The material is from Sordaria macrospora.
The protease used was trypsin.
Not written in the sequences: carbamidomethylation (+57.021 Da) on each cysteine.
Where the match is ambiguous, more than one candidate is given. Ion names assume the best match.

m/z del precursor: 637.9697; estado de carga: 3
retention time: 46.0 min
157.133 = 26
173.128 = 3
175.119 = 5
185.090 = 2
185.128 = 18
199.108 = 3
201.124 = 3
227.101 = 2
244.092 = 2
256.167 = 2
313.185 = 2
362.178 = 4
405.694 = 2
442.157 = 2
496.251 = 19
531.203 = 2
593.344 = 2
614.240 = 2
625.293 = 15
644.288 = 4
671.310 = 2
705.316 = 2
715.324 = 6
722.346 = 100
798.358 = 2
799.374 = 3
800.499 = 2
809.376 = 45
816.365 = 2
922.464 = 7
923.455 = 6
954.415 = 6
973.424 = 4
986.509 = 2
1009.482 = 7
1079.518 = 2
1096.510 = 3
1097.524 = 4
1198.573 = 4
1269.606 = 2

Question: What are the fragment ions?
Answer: y6 = 722.346 | y7 = 809.376 | a2 = 157.133 | y4 = 496.251 | b2 = 185.128 | y5 = 625.293 | y8 = 922.464 | b8 = 715.324 | y1 = 175.119 | b7 = 644.288 | SL internal = 201.124 | SL-CO internal = 173.128 | PE-CO internal = 199.108 | PE internal = 227.101 | b9 = 816.365 | b14-H2O = 1269.606 | b3 = 256.167 | b9-H2O = 798.358 | AGD internal = 244.092 | y6-NH3 = 705.316 | SP internal = 185.090 | b4 = 313.185

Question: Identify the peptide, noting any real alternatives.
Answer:
1) ALAGDSEATSSLSPESSFR | confident, 99%

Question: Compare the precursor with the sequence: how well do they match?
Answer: The expected m/z is 637.9692, making the error +0.8 ppm.

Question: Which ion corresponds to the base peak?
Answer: The m/z 722.346 peak is y6, meaning the last 6 residues (PESSFR), charge 1+.

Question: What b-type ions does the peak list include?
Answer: b2, b3, b4, b7, b8 and b9.

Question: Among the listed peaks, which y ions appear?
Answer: y1, y4, y5, y6, y7 and y8.